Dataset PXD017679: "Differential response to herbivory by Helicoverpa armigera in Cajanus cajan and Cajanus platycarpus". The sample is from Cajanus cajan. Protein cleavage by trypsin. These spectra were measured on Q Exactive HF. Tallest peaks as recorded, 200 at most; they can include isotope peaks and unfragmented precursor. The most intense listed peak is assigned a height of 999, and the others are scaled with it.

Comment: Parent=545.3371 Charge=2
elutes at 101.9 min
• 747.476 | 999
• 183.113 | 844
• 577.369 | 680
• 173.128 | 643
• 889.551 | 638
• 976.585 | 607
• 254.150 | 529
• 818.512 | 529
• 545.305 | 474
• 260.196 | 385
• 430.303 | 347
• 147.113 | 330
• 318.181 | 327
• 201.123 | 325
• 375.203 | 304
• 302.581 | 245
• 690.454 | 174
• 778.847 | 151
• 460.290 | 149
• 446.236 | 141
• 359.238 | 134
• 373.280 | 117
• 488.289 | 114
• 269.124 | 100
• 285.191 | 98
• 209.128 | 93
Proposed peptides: {"LSAAGIFGILK": "almost certain"}
PTMs: none
Formula: C52H88N12O13
Intensity explained: 82%
Cleavages seen: 10 of 10
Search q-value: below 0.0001
Protein match: Phosphotransferase (KK1_015867, A0A151T2X4)
Location: 409-419
Species: Cajanus cajan
Residues the ladder does not order: none
Identified fragments:
147.113 → y1
173.128 → a2
183.113 → b2-H2O
201.123 → b2
254.150 → b3-H2O
260.196 → y2
318.181 → int GIF
373.280 → y3
375.203 → int GIFG
430.303 → y4
577.369 → y5
690.454 → y6
747.476 → y7
818.512 → y8
889.551 → y9
976.585 → y10